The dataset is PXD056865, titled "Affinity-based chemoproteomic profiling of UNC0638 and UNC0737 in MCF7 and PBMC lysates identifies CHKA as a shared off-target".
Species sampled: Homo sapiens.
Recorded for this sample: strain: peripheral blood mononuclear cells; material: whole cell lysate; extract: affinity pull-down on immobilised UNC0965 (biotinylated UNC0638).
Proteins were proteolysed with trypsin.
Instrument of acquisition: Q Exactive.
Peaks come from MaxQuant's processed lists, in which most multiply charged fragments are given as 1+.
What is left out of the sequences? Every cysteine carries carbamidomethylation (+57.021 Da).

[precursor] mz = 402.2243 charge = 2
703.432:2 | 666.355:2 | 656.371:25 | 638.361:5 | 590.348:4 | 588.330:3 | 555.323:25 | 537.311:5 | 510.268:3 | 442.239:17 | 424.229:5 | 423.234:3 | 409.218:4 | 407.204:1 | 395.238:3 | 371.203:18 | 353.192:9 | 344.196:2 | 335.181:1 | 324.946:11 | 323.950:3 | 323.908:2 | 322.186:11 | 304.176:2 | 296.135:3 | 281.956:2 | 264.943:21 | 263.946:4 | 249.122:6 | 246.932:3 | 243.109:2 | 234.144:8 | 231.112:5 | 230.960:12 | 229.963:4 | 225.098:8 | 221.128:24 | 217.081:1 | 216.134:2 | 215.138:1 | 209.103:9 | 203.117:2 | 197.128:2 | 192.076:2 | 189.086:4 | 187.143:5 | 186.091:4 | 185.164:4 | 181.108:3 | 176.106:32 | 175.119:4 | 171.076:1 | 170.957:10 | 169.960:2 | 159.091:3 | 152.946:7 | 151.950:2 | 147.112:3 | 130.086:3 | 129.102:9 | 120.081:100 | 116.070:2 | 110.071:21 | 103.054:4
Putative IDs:
* FTLAHSK: 0.99
Precursor error: +0.4 ppm
Intensity explained: 67%
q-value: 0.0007
Source protein: Pleckstrin homology domain-containing family O member 1 (PLEKHO1, Q53GL0)
Precursor neutral mass: 802.434 Da
Identified fragments:
  147.112 y1
  234.144 y2
  371.203 y3
  442.239 y4
  555.323 y5
  656.371 y6
  249.122 b2
  129.102 y1-H2O
  130.086 y1-NH3
  216.134 y2-H2O
  353.192 y3-H2O
  424.229 y4-H2O
  537.311 y5-H2O
  638.361 y6-H2O
  231.112 b2-H2O
  344.196 b3-H2O
  221.128 a2
  181.108 internal AH-CO
  187.143 internal TL-CO
  197.128 internal TL-H2O
  209.103 internal AH
  215.138 internal TL
  225.098 internal HS
  296.135 internal AHS
  322.186 internal LAH
  409.218 internal LAHS
  423.234 internal TLAH
  110.071 immonium H
  120.081 immonium F